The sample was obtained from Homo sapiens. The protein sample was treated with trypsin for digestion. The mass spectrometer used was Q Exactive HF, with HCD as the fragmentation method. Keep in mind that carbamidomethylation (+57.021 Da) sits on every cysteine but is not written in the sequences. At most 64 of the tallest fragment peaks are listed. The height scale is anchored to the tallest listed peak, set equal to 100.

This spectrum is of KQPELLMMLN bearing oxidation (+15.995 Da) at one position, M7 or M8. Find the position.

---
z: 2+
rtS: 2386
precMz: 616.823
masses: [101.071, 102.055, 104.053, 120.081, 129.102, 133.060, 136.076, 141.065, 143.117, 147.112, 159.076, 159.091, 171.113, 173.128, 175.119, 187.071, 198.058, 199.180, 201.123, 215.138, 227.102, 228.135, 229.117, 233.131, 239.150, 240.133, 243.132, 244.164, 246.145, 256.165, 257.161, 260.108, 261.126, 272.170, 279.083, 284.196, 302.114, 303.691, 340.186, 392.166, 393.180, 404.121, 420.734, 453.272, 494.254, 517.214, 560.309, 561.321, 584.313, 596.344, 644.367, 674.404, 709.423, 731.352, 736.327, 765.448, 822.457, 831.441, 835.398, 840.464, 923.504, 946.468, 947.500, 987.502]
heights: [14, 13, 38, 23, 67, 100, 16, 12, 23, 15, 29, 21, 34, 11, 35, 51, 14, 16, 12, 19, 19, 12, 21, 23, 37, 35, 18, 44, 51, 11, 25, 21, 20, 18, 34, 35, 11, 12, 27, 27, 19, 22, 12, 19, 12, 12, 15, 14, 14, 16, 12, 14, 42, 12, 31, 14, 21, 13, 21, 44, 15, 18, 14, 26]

Looking at y3 at 393.180, b7 2+ at 420.734 and b7 at 840.464, the match is with M8, not with M7. M8 is the site: KQPELLMM[Oxidation]LN.

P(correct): 99%
Peak identities:
  133.060 y1
  246.145 y2
  393.180 y3
  257.161 b2
  596.344 b5
  709.423 b6
  840.464 b7
  420.734 b7 2+
  987.502 b8
  494.254 b8 2+
  228.135 y2-H2O
  229.117 y2-NH3
  239.150 b2-H2O
  240.133 b2-NH3
  822.457 b7-H2O
  923.504 b8-CH4SO
  340.186 int. PEL
  392.166 int. LMM[Oxidation]
  453.272 int. PELL
  584.313 int. PELLM
  101.071 imm Q
  102.055 imm E
  104.053 imm M